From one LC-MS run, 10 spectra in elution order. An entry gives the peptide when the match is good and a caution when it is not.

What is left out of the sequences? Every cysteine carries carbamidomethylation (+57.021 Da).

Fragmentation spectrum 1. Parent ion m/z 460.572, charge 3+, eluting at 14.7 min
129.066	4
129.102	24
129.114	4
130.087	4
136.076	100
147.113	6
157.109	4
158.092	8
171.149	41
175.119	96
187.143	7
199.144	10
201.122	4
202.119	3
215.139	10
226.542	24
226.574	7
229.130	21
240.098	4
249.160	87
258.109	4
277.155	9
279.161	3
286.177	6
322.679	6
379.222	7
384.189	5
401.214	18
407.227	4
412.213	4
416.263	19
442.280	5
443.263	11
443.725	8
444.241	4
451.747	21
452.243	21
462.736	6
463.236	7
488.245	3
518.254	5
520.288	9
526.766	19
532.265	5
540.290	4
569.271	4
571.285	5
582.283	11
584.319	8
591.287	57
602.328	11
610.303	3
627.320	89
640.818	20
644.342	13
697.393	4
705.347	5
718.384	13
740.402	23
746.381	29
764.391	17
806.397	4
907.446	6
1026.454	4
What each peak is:
* 175.119 = y1
* 412.213 = y6^2+
* 462.736 = y7^2+
* 526.766 = y8^2+
* 591.287 = y9^2+
* 640.818 = y10^2+
* 199.144 = b2
* 157.109 = y1-18
* 158.092 = y1-17
* 705.347 = y5-17
* 806.397 = y6-17
* 907.446 = y7-17
* 518.254 = y8-17^2+
* 582.283 = y9-18^2+
* 171.149 = a2
* 129.114 = imm. R
* 136.076 = imm. Y
* 463.236 = y7^2+ M+1
Likeliest peptide: VVEQTTYNNRR, probability 0.99
Mods: none
Intensity explained: 40%
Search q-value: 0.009

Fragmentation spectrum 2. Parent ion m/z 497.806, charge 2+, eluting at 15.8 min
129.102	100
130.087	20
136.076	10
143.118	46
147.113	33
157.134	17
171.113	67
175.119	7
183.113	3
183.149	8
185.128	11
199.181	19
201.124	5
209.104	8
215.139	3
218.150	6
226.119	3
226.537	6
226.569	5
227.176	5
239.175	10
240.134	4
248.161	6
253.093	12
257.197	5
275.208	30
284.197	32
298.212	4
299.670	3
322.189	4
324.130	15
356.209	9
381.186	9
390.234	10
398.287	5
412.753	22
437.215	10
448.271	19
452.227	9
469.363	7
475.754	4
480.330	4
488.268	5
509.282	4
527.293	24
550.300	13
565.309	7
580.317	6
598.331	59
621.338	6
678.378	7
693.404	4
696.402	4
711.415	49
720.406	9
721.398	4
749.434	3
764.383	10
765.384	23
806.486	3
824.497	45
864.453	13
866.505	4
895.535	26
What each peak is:
* 147.113 = y1
* 275.208 = y2
* 390.234 = y3
* 527.293 = y4
* 598.331 = y5
* 299.670 = y5^2+
* 711.415 = y6
* 356.209 = y6^2+
* 824.497 = y7
* 412.753 = y7^2+
* 895.535 = y8
* 448.271 = y8^2+
* 171.113 = b2
* 284.197 = b3
* 720.406 = b7
* 129.102 = y1-18
* 130.087 = y1-17
* 257.197 = y2-18
* 509.282 = y4-18
* 580.317 = y5-18
* 693.404 = y6-18
* 806.486 = y7-18
* 143.118 = a2
* 157.134 = int(AL-28)
* 185.128 = int(AL)
* 199.181 = int(LI-28)
* 209.104 = int(AH)
* 227.176 = int(LI)
* 253.093 = int(HD)
* 298.212 = int(ALI)
* 322.189 = int(IAH)
* 324.130 = int(AHD)
* 381.186 = int(HDK)
* 437.215 = int(IAHD)
* 452.227 = int(AHDK)
Likeliest peptide: VALIAHDKK, probability 0.99
Mods: none
Intensity explained: 79%
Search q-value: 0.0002

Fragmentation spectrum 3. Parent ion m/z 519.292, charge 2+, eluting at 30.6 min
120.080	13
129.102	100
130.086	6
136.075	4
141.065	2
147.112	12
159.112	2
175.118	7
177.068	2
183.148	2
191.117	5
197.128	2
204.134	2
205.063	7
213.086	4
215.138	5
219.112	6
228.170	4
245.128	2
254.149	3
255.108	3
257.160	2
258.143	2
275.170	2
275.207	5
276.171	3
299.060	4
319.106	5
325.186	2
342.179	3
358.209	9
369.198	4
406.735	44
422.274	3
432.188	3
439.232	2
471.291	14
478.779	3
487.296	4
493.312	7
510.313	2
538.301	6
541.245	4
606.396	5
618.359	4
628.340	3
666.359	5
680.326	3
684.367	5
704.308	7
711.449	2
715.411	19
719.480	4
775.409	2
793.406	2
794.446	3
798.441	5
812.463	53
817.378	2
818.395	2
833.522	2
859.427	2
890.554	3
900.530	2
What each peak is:
* 147.112 = y1
* 275.207 = y2
* 422.274 = y3
* 493.312 = y4
* 606.396 = y5
* 719.480 = y6
* 833.522 = y7
* 205.063 = b2
* 319.106 = b3
* 432.188 = b4
* 129.102 = y1-18
* 130.086 = y1-17
* 141.065 = b2-64
* 255.108 = b3-64
* 177.068 = a2
* 487.296 = prec-64^2+
* 120.080 = imm. F
Likeliest peptide: M(+15.99)GNLIAFKK, probability 0.99
Mods: oxidation on M1
Intensity explained: 39%
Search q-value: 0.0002

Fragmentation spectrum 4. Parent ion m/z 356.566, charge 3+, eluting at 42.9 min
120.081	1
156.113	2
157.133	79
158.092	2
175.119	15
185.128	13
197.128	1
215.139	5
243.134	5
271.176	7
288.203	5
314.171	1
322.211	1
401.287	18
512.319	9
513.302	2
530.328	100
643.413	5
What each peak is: nothing assigned
Likeliest peptide: ILEALVPGKK, probability 0.60

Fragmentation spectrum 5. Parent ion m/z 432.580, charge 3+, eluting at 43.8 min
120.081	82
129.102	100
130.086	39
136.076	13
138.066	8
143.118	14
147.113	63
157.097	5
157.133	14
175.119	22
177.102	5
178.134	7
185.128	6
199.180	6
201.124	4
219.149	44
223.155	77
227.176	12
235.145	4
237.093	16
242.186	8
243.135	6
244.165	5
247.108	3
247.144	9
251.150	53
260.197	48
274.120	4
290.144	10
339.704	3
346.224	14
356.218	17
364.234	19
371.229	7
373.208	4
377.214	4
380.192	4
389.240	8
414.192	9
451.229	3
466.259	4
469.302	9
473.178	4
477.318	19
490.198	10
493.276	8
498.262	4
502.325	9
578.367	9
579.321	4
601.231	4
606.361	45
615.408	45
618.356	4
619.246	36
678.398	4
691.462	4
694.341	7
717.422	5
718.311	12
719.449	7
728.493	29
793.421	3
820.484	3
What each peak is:
* 175.119 = y1
* 185.128 = b2
* 820.484 = y8-64
* 498.262 = y9-17^2+
* 466.259 = b5-17
* 157.133 = a2
Likeliest peptide: ALVQAAHM(+15.99)LGIR, probability 0.30 / ALVQAAHM(+15.99)IGIR, probability 0.30
Likely interfering peptide: HILLELK (2+), giving y1 147.113, b2 251.150, y2 260.197, b3 364.234, y3 389.240, b4 477.318, y4 502.325, b5 606.361, y5 615.408, b6 719.449, y6 728.493

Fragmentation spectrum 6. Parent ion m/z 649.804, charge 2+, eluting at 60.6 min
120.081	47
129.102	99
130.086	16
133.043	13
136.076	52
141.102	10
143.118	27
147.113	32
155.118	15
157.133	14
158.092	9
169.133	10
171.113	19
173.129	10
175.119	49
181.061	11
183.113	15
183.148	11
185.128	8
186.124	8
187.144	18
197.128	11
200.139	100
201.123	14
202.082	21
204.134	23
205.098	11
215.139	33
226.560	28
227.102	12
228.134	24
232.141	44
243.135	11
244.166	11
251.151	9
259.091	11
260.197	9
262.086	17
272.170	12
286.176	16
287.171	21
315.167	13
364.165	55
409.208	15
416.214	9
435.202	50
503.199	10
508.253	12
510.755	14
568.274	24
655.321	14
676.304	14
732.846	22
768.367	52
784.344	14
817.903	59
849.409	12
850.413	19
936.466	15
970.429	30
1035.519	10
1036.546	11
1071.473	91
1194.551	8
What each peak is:
* 175.119 = y1
* 508.253 = y4
* 655.321 = y5
* 970.429 = y8
* 1071.473 = y9
* 228.134 = b2
* 158.092 = y1-17
* 200.139 = a2
* 120.081 = imm. F
Likeliest peptide: NITGEEFGFER, probability 0.98
Mods: none
Intensity explained: 25%
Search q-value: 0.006

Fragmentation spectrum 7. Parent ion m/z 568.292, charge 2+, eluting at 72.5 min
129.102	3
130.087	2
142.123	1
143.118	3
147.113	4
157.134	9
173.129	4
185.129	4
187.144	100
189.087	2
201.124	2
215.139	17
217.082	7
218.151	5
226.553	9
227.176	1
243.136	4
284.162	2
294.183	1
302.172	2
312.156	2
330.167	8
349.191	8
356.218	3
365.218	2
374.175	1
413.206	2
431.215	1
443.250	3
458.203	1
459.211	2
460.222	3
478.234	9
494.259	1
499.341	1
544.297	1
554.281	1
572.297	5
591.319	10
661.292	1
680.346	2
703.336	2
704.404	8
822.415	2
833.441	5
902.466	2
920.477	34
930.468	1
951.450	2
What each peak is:
* 147.113 = y1
* 294.183 = y2
* 365.218 = y3
* 494.259 = y4
* 680.346 = y5
* 822.415 = y7
* 951.450 = y8
* 185.129 = b2
* 129.102 = y1-18
* 130.087 = y1-17
* 157.134 = a2
Likeliest peptide: ALEAAWEAFK, probability 0.90
Mods: none
Intensity explained: 10%
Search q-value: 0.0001
Likely interfering peptide: TLSEIIEMAK (2+), giving b2 215.139, y2 218.151, b3 302.172, y3 349.191, b4 431.215, y4 478.234, b5 544.297, y5 591.319, y6 704.404, y7 833.441, y8 920.477

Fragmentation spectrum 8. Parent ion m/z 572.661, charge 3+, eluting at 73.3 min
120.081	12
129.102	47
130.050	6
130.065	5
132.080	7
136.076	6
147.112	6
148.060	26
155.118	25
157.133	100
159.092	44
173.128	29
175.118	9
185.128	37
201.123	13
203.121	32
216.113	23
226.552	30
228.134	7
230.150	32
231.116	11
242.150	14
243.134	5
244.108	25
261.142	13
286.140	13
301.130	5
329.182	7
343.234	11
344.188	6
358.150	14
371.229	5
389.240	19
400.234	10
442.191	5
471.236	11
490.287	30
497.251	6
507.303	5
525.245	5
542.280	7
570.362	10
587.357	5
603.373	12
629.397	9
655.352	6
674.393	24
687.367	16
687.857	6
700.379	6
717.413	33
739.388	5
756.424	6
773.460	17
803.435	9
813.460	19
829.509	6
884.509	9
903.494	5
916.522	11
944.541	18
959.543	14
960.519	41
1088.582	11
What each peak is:
* 147.112 = y1
* 687.367 = y6
* 344.188 = y6^2+
* 201.123 = b2
* 371.229 = b4
* 674.393 = b6
* 803.435 = b7
* 916.522 = b8
* 129.102 = y1-18
* 173.128 = a2
* 230.150 = a3
* 343.234 = a4
* 120.081 = imm. F
Likeliest peptide: SLGLRFEIIPSEQVK, probability 0.99
Mods: none
Intensity explained: 22%
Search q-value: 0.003
Likely interfering peptide: VMLGDIEWVSGQVKR (3+), giving y1 175.118, b2 231.116, y5 587.357, y7 773.460, y8 959.543, y9 1088.582

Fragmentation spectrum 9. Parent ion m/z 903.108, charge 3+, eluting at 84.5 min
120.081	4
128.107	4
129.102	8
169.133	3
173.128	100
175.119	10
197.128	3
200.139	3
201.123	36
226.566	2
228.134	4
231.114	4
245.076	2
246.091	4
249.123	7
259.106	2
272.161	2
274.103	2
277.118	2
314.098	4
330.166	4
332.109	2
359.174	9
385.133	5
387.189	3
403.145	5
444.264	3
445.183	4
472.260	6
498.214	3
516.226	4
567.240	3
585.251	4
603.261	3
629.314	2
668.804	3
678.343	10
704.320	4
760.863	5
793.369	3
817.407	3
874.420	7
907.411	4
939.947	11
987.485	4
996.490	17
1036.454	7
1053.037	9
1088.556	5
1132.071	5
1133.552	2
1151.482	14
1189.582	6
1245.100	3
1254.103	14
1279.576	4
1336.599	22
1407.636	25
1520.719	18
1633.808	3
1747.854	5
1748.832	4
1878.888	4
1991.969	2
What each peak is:
* 175.119 = y1
* 678.343 = y6
* 793.369 = y7
* 907.411 = y8
* 1036.454 = y9
* 1151.482 = y10
* 1279.576 = y11
* 1336.599 = y12
* 668.804 = y12^2+
* 1407.636 = y13
* 704.320 = y13^2+
* 1520.719 = y14
* 760.863 = y14^2+
* 1633.808 = y15
* 817.407 = y15^2+
* 1747.854 = y16
* 874.420 = y16^2+
* 1878.888 = y17
* 939.947 = y17^2+
* 1991.969 = y18
* 996.490 = y18^2+
* 1053.037 = y19^2+
* 1088.556 = y20^2+
* 1132.071 = y21^2+
* 1189.582 = y22^2+
* 1254.103 = y23^2+
* 201.123 = b2
* 330.166 = b3
* 603.261 = b6
* 567.240 = y10-18^2+
* 987.485 = y18-18^2+
* 1245.100 = y23-18^2+
* 585.251 = b6-18
* 173.128 = a2
* 200.139 = int(NI-28)
* 228.134 = int(NI)
* 245.076 = int(ED)
* 246.091 = int(MN)
* 272.161 = int(SAI)
* 274.103 = int(DSA)
* 314.098 = int(EDS-18)
* 332.109 = int(EDS)
* 359.174 = int(LMN)
* 387.189 = int(DSAI)
* 403.145 = int(EDSA)
* 472.260 = int(ILMN)
Likeliest peptide: TVEDSAILMNIIAGKDENDSTTVDR, probability 0.99
Mods: none
Intensity explained: 86%
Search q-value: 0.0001

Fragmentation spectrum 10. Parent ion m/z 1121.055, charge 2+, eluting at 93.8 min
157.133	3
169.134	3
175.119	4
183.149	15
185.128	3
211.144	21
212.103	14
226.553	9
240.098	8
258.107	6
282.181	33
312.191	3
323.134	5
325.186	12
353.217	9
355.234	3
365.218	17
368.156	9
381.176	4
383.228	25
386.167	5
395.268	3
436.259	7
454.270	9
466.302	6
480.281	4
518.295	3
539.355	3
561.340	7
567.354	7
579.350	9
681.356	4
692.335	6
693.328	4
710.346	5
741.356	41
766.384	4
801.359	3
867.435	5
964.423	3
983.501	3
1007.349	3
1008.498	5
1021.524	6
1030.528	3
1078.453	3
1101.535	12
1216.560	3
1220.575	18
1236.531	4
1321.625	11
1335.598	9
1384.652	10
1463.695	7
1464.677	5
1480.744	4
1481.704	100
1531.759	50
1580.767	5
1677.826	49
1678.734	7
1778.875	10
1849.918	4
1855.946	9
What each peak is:
* 175.119 = y1
* 1008.498 = y8
* 1220.575 = y10
* 1321.625 = y11
* 1531.759 = y13
* 1855.946 = y16
* 258.107 = b2
* 386.167 = b3
* 710.346 = b6
* 1021.524 = b9
* 983.501 = y17-18^2+
* 240.098 = b2-18
* 368.156 = b3-18
* 692.335 = b6-18
* 312.191 = int(PIT)
* 325.186 = int(PNL)
Likeliest peptide: EQQPNLPITPDEIAEEVYR, probability 0.90
Mods: none
Intensity explained: 23%
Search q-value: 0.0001

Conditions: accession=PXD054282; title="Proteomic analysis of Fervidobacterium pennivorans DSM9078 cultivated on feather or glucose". Sample organism: Fervidobacterium pennivorans DSM 9078. The sample: strain: DSM 9078; genome: CP003260. Digestion enzyme: trypsin. Measured on Orbitrap Exploris 480.